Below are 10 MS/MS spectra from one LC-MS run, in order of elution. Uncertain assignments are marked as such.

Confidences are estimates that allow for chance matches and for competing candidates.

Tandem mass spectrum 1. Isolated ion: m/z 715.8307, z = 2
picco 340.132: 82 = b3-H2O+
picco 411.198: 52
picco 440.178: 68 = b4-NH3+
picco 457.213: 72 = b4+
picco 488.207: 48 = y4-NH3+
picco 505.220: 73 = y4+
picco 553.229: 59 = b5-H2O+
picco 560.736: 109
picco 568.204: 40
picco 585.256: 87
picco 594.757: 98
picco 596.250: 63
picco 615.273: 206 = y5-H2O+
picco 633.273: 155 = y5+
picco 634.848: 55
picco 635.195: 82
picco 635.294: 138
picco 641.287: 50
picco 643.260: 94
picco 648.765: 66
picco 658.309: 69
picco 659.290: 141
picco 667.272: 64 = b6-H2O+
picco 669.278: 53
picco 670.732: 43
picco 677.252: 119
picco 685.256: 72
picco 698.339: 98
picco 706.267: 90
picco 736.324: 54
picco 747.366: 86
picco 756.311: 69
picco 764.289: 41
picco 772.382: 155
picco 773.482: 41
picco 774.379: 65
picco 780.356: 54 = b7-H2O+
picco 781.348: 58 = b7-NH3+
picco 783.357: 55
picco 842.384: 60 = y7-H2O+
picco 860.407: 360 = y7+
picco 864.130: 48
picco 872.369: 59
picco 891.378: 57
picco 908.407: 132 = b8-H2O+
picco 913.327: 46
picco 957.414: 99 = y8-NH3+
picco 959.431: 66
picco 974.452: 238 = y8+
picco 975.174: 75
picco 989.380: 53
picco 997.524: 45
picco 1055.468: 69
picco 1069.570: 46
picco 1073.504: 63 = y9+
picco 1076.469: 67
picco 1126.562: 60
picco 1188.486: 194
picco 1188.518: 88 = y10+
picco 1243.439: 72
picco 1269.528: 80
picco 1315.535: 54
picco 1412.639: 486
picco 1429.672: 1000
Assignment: QNDVNNIQNDEK
Match probability: 90%

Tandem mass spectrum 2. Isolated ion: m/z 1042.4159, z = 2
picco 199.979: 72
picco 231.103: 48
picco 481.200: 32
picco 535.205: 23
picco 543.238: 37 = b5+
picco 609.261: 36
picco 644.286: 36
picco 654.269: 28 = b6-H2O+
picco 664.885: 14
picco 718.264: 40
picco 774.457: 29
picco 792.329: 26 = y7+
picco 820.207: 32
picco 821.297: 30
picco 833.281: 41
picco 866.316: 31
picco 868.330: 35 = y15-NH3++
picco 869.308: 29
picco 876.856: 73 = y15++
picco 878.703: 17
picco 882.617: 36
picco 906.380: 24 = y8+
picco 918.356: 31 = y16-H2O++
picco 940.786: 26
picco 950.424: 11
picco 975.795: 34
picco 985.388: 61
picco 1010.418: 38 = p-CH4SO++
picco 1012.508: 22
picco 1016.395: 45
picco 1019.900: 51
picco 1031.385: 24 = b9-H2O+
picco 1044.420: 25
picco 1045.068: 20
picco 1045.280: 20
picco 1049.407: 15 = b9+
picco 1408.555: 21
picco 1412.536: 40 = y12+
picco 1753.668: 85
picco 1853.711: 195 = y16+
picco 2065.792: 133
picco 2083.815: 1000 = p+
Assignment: TETPNEM(+15.99)ETENNADDTEK
Match probability: 90%

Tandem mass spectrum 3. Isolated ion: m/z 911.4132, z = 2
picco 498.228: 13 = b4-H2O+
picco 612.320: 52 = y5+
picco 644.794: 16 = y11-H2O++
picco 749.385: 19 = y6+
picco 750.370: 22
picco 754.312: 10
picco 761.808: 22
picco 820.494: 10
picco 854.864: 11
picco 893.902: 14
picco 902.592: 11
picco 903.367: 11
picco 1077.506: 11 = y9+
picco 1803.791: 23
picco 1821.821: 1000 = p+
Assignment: WLSEDNQEAHHTAQR
Match probability: 60%
Next best: none of these 40%

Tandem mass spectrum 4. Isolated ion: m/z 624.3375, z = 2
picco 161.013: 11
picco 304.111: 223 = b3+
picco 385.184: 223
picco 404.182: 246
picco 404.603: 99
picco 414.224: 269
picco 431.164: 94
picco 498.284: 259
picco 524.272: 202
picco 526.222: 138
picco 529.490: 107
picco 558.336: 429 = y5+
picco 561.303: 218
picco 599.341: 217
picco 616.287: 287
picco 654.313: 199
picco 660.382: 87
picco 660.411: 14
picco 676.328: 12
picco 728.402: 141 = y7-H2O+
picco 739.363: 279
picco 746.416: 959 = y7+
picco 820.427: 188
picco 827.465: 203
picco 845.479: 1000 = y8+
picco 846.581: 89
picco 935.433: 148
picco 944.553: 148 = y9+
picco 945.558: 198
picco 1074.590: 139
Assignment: SSEVVSTVVANR
Match probability: 90%

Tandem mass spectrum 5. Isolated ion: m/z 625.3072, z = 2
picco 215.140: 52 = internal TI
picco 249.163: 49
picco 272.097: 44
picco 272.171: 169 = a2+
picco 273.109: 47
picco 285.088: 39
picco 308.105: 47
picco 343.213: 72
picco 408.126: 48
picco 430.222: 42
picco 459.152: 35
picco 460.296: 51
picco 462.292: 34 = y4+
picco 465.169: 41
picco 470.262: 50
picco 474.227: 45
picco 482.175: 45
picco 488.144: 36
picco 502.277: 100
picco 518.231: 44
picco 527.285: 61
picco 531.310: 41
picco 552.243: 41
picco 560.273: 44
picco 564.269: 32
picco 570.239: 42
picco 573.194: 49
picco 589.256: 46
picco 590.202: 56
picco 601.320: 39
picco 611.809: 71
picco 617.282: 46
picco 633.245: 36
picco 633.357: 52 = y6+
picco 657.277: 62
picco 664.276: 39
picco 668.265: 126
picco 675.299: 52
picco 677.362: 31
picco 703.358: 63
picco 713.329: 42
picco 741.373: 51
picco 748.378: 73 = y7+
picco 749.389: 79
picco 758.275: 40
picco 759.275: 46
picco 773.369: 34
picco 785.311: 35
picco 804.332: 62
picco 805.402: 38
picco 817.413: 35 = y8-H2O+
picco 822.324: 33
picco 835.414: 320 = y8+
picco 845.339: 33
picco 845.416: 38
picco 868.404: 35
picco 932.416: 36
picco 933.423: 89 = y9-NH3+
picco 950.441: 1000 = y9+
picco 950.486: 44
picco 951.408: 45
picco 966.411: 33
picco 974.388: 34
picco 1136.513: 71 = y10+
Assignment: LWDSDGNTITK
Match probability: 99%

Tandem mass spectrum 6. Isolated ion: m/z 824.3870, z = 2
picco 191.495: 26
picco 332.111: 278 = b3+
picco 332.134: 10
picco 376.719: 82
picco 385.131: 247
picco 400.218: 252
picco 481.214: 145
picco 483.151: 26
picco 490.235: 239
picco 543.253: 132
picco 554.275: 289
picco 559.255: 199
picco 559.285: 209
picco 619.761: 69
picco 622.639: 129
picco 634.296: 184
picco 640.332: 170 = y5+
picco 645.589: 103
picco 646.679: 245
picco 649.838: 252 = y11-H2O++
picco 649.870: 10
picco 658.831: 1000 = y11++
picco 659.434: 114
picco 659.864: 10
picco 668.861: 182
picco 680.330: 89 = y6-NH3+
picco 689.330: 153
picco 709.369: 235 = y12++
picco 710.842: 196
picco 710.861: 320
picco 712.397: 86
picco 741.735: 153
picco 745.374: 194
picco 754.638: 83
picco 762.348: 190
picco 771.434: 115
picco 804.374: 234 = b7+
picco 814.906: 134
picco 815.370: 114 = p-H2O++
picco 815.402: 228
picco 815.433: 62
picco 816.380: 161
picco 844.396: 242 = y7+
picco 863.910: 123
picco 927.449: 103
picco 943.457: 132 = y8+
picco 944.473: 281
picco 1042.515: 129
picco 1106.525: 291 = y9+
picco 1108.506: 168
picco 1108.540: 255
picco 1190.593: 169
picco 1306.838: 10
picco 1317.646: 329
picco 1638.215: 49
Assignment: DDTPIYVM(+15.99)GINHEK
Match probability: 90%

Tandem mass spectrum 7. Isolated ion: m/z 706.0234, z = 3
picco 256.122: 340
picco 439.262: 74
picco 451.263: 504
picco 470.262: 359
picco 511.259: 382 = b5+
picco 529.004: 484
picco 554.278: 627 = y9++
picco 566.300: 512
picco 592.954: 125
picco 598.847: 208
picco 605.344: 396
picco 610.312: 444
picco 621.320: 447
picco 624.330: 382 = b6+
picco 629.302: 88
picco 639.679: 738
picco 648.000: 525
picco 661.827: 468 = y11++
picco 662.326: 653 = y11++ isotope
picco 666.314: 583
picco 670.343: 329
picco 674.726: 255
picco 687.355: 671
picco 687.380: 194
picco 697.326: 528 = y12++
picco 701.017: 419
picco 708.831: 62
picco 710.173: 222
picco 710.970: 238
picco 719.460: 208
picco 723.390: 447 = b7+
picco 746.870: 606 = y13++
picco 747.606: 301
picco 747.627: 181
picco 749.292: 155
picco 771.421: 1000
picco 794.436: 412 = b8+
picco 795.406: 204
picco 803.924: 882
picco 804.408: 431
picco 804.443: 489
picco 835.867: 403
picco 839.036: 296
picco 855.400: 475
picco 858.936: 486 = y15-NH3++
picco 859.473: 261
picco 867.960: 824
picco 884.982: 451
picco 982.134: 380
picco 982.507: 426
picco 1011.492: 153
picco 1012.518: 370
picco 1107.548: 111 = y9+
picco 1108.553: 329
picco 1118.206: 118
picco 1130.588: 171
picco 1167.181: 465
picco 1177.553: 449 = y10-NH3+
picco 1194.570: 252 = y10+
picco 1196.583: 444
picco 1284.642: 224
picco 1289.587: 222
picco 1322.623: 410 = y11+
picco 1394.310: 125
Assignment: GPEVQLVAQSPWLKDSM(+15.99)SK
Match probability: 90%

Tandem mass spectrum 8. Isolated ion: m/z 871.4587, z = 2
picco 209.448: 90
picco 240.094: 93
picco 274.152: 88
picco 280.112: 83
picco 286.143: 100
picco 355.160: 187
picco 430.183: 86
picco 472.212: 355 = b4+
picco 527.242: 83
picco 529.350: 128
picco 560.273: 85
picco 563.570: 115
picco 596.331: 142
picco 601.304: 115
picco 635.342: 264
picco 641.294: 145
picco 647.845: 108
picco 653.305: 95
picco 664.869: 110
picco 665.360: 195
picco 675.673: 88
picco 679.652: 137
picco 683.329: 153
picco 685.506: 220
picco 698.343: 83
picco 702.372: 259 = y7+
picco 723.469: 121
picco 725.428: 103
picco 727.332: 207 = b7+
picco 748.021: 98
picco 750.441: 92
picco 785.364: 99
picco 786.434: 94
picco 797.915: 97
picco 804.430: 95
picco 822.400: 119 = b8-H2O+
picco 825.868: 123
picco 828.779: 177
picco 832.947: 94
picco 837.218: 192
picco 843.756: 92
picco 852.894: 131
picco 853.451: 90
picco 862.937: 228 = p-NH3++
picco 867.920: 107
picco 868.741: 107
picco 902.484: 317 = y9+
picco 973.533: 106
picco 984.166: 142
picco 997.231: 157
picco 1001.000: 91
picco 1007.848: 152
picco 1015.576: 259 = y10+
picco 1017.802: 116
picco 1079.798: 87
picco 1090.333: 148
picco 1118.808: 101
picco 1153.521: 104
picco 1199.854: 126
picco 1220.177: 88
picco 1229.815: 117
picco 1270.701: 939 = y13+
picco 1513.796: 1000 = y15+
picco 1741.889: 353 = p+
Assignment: DLWGPGTLVTVSSGQPK
Match probability: 90%

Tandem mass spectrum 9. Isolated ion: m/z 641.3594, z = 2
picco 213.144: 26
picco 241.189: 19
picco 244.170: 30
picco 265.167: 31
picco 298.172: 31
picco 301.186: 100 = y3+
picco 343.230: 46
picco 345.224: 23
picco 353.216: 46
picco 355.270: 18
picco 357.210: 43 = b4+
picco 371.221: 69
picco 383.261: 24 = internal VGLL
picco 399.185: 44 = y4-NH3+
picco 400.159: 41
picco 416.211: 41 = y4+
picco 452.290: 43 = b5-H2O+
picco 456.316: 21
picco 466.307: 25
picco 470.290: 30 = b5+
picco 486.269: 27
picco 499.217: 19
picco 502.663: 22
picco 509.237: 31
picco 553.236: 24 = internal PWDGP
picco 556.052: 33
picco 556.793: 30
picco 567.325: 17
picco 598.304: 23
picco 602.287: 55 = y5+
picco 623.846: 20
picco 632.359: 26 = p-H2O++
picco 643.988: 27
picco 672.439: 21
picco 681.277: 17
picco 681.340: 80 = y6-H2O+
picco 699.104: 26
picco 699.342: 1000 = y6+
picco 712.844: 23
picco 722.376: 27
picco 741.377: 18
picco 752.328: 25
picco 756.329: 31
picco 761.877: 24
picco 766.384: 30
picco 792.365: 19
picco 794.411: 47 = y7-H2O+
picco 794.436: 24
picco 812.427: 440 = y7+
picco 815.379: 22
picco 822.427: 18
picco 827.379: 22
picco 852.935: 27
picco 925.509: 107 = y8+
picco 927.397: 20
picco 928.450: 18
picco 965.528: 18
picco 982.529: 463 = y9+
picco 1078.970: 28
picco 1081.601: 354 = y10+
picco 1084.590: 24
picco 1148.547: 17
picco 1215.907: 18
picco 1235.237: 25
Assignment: VTVGLLPWDGPK
Match probability: 99%

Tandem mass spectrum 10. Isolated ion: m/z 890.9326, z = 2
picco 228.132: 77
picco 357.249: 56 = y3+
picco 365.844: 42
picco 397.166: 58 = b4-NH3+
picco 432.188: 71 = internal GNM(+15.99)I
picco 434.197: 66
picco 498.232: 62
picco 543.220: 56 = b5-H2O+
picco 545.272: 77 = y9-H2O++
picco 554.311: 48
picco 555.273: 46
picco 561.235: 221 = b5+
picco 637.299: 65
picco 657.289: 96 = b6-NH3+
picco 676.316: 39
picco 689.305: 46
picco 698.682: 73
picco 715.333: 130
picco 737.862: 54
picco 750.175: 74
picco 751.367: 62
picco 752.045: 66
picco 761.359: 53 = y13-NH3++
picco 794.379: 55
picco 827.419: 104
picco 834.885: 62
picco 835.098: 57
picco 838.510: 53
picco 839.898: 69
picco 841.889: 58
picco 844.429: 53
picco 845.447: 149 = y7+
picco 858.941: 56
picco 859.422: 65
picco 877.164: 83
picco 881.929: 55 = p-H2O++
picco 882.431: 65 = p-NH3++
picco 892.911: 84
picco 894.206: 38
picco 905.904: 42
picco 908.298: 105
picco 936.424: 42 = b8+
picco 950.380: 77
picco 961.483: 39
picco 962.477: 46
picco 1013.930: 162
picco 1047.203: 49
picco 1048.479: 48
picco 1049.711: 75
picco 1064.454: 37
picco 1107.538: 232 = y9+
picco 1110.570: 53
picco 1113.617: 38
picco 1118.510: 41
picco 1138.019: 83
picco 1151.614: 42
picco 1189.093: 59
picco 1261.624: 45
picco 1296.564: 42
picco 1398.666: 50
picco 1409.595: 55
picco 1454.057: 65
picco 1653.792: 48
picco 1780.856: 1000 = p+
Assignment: IEGNM(+15.99)IFDPNNYLPK
Match probability: 90%

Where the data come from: Peptides were generated by digestion with trypsin.